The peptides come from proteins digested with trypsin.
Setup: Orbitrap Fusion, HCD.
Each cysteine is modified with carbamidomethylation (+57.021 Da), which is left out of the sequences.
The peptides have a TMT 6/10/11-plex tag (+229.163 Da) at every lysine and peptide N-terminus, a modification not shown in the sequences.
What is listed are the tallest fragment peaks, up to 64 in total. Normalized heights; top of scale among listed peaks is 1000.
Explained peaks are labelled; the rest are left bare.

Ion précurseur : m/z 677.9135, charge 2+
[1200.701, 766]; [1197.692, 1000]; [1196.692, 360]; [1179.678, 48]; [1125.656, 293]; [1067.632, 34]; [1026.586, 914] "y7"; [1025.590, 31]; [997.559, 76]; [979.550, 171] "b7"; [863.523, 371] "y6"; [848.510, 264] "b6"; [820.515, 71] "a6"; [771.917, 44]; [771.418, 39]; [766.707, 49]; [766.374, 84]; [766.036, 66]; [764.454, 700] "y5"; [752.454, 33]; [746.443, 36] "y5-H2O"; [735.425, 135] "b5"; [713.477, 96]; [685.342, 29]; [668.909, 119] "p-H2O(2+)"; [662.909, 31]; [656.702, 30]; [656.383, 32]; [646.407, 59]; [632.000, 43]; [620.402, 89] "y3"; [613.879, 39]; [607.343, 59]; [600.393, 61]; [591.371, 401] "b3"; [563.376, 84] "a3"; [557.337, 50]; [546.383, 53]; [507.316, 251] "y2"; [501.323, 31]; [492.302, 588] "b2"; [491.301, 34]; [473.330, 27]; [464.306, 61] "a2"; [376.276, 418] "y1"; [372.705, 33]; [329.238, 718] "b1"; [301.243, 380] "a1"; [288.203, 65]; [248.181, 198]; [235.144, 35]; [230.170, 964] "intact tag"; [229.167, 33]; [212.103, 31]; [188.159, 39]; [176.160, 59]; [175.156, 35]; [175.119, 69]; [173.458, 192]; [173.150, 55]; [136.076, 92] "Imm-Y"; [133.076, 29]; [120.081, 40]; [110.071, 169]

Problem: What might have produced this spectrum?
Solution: VYVSGLMK, very high